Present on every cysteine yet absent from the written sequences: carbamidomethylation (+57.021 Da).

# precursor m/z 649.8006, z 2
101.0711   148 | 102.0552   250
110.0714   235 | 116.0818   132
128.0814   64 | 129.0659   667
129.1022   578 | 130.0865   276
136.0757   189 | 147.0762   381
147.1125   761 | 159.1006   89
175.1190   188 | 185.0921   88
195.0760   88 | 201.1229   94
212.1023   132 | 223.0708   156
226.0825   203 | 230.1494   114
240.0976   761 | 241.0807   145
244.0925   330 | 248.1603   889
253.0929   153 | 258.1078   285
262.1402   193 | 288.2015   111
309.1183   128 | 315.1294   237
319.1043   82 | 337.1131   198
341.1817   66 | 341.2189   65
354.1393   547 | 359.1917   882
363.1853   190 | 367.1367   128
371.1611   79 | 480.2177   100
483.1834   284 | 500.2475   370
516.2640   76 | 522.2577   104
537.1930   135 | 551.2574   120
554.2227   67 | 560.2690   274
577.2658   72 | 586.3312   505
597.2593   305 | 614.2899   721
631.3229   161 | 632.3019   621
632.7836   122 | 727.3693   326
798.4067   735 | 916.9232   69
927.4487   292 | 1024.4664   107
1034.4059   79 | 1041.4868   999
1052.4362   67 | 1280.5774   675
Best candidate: EQNEAINHDTK [very strong, 99%]
PTMs: none | Molecular formula: C52H83N17O22 | Calculated monoisotopic mass: 1297.5899 Da | Bonds covered: 9 of 10 | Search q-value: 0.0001 | Organism: Danio rerio | Precursor neutral mass: 1297.587 Da
Ions assigned:
| m/z | ion |
|---|---|
| 101.0711 | Q immonium |
| 102.0552 | a1 |
| 110.0714 | H immonium |
| 129.1022 | y1-H2O |
| 130.0865 | y1-NH3 |
| 147.1125 | y1 |
| 226.0825 | int(NE-H2O) |
| 230.1494 | y2-H2O |
| 240.0976 | b2-H2O |
| 241.0807 | b2-NH3 |
| 244.0925 | int(NE) |
| 248.1603 | y2 |
| 253.0929 | int(HD) |
| 258.1078 | b2 |
| 315.1294 | int(NEA) |
| 354.1393 | b3-H2O |
| 363.1853 | y3 |
| 367.1367 | int(NHD) |
| 480.2177 | int(INHD) |
| 483.1834 | b4-H2O |
| 500.2475 | y4 |
| 554.2227 | b5-H2O |
| 597.2593 | y5-NH3 |
| 614.2899 | y5 |
| 727.3693 | y6 |
| 798.4067 | y7 |
| 927.4487 | y8 |
| 1024.4664 | y9-NH3 |
| 1034.4059 | b9-NH3 |
| 1041.4868 | y9 |

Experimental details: This one is from Danio rerio. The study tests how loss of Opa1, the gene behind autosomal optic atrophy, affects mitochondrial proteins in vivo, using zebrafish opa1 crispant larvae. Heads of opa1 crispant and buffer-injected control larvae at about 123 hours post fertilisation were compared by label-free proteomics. Sample details: material: larval heads. The proteins were cleaved with trypsin. Note that the instrument was Q Exactive. Peaks come from MaxQuant's processed lists, in which most multiply charged fragments are given as 1+.